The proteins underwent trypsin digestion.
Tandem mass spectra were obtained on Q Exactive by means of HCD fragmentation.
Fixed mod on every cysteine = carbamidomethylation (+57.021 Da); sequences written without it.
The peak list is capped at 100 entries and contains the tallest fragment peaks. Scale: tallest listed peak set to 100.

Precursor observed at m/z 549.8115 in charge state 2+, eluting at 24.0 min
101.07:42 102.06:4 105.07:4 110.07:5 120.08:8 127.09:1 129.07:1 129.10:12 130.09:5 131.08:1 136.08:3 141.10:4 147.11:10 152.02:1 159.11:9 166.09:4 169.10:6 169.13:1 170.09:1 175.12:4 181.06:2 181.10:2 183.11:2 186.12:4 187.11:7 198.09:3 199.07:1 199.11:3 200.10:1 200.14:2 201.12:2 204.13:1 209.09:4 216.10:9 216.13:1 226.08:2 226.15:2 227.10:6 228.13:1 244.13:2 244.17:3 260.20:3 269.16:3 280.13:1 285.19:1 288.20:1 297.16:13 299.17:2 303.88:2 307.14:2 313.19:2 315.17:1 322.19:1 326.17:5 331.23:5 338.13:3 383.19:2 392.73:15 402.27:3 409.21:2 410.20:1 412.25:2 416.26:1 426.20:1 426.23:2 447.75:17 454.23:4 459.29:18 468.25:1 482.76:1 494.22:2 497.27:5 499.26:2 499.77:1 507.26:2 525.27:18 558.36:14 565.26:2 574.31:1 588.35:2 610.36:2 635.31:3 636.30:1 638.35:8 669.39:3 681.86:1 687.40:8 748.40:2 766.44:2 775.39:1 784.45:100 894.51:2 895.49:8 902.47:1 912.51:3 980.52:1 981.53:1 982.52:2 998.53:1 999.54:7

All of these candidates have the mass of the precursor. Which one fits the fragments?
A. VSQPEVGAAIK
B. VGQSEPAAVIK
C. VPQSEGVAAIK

Candidate A, VSQPEVGAAIK. Matched b and y ions stand at 13 for A, 3 for B and 7 for C.

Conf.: 99%
Peak annotations: 784.45 y8; 101.07 Q immonium; 525.27 internal PEVGAA; 459.29 y5; 447.75 y9-H2O^2+; 392.73 y8^2+; 558.36 y6; 297.16 b3-H2O; 129.10 y1-H2O; 147.11 y1; 159.11 a2; 216.10 internal SQ; 687.40 y7; 895.49 y9-NH3; 999.54 y10; 187.11 b2; 227.10 internal PE; 169.10 b2-H2O; 130.09 y1-NH3; 326.17 internal PEV; 331.23 y3; 209.09 internal PE-H2O; 454.23 internal QPEV; 102.06 E immonium; 198.09 internal SQ-H2O; 402.27 y4; 260.20 y2; 912.51 y9; 199.11 internal PE-CO; 669.39 y7-H2O; 299.17 internal VGAA; 313.19 internal GAAI; 383.19 internal PEVG; 894.51 y9-H2O; 982.52 y10-NH3; 766.44 y8-H2O; 981.53 y10-H2O; 129.07 internal GA; 200.10 internal GAA; 315.17 b3; 228.13 internal VGA